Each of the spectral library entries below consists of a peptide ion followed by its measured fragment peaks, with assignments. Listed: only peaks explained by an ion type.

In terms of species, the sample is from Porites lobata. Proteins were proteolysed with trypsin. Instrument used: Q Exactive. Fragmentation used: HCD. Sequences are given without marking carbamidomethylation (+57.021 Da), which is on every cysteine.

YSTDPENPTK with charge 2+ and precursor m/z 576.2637
[84.045,7] [E-H2O immonium]
[84.081,8] [K-NH3 immonium]
[129.102,14] [y1-H2O]
[130.086,7] [y1-NH3]
[136.076,100] [Y immonium]
[147.113,22] [y1]
[171.076,7] [internal ST-H2O]
[189.087,5] [internal ST]
[199.071,7] [internal TD-H2O]
[213.087,3] [internal DP]
[217.082,9] [internal TD]
[223.108,45] [a2]
[233.092,11] [b2-H2O]
[248.161,4] [y2]
[251.103,29] [b2]
[334.140,5] [b3-H2O]
[341.144,6] [internal PEN]
[343.179,15] [y6²⁺]
[345.213,20] [y3]
[442.211,5] [y8-H2O²⁺]
[459.256,12] [y4]
[467.177,5] [b4]
[685.351,61] [y6]
[800.378,10] [y7]
[901.425,18] [y8]
[988.454,10] [y9]
Match confidence: 0.99